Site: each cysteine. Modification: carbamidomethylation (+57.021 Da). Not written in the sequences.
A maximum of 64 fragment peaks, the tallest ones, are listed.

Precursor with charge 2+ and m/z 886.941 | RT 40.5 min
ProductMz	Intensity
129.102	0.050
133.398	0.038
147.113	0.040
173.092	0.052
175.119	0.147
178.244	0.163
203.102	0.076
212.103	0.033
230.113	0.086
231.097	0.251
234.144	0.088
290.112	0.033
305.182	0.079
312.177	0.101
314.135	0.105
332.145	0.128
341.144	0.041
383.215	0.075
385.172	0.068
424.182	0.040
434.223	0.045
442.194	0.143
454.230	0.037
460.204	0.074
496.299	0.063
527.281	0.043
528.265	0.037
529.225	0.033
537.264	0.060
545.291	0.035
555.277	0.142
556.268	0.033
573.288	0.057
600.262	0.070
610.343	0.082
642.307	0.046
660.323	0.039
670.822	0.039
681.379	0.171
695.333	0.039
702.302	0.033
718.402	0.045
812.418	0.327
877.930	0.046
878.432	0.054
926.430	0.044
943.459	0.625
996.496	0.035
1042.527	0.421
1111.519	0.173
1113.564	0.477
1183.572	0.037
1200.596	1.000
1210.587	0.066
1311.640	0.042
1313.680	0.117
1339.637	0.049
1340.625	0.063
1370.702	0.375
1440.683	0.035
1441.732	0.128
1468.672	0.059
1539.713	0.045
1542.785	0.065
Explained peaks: 175.12 is y1+ | 312.18 is y2+ | 383.22 is y3+ | 496.30 is y4+ | 610.34 is y5+ | 681.38 is y6+ | 812.42 is y7+ | 943.46 is y8+ | 1042.53 is y9+ | 1113.56 is y10+ | 1200.60 is y11+ | 1313.68 is y12+ | 1370.70 is y13+ | 1441.73 is y14+ | 1542.79 is y15+ | 231.10 is b2+ | 332.15 is b3+ | 460.20 is b5+ | 573.29 is b6+ | 660.32 is b7+ | 926.43 is y8-NH3+ | 1183.57 is y11-NH3+ | 314.14 is b3-H2O+ | 385.17 is b4-H2O+ | 442.19 is b5-H2O+ | 555.28 is b6-H2O+ | 642.31 is b7-H2O+ | 203.10 is a2+ | 545.29 is a6+ | 877.93 is precursor-H2O++ | 878.43 is precursor-NH3++ | 173.09 is internal-TA | 212.10 is internal-TAG-H2O | 230.11 is internal-TAG
Proposed sequence: TETAGLSAVMMANLAHR (0.99)
Modified residues: none; Chemical formula: C73H125N23O24S2; Calculated monoisotopic mass: 1771.8709 Da; Explained intensity: 77%; Bond coverage: 15 of 16; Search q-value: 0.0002
Probably mixed in: IRFPGFYDDVEEASK, charge 2, m/z 886.93; its peaks: 147.11 is y1+ | 234.14 is y2+ | 305.18 is y3+ | 434.22 is y4+ | 718.40 is b6+ | 996.50 is b8+ | 1111.52 is b9+ | 1210.59 is b10+ | 1339.64 is b11+ | 1468.67 is b12+ | 1539.71 is b13+

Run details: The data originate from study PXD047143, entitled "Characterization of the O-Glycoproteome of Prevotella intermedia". Organism(s): Prevotella intermedia ATCC 25611 = DSM 20706. Sample conditions: strain: ATCC 25611. The proteins were cleaved with trypsin. Fragmentation: HCD; instrument: Orbitrap Fusion Lumos.